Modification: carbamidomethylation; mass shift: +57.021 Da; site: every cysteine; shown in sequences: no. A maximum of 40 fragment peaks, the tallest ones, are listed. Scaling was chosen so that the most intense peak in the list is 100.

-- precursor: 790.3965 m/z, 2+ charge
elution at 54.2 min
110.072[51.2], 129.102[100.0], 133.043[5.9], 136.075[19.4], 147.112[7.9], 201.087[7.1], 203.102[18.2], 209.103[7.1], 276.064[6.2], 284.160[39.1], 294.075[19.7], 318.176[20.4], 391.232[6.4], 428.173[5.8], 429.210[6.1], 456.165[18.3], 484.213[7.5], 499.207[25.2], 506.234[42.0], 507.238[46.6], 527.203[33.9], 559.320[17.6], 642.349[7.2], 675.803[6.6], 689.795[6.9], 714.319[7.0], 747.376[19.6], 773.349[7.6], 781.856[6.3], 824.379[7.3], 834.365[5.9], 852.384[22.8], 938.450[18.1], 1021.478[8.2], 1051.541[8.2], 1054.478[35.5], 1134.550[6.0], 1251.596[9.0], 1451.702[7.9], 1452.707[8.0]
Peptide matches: {"KAEAELSYELQGNK": 0.90}
Chemical formula: C68H110N18O25
Theoretical neutral mass: 1578.7890 Da
Error: -6.6 ppm
Backbone bonds with an ion: 7 of 13
Protein match: Band 7 domain-containing protein (NEMVEDRAFT_v1g189130, A7SF43)
Residues: 234-247
Observed mass: 1578.778 Da
Residues the ladder does not order: A2-E5, S7-E9, G12-N13
Fragment ions:
110.072[51.2] unknown, 129.102[100.0] y1-18, 133.043[5.9] unknown, 136.075[19.4] immonium Y, 147.112[7.9] y1, 201.087[7.1] unknown, 203.102[18.2] unknown, 209.103[7.1] unknown, 276.064[6.2] unknown, 284.160[39.1] unknown, 294.075[19.7] unknown, 318.176[20.4] y3, 391.232[6.4] unknown, 428.173[5.8] unknown, 429.210[6.1] y4-17, 456.165[18.3] unknown, 484.213[7.5] unknown, 499.207[25.2] unknown, 506.234[42.0] unknown, 507.238[46.6] unknown, 527.203[33.9] unknown, 559.320[17.6] y5, 642.349[7.2] b6, 675.803[6.6] unknown, 689.795[6.9] unknown, 714.319[7.0] unknown, 747.376[19.6] unknown, 773.349[7.6] unknown, 781.856[6.3] unknown, 824.379[7.3] unknown, 834.365[5.9] unknown, 852.384[22.8] unknown, 938.450[18.1] y8, 1021.478[8.2] b9, 1051.541[8.2] y9, 1054.478[35.5] unknown, 1134.550[6.0] b10, 1251.596[9.0] unknown, 1451.702[7.9] y13, 1452.707[8.0] y13 13C

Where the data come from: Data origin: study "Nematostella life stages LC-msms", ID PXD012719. Sampled organism(s): Nematostella vectensis. Protein cleavage by trypsin. Note that the data were acquired on Q Exactive with HCD fragmentation.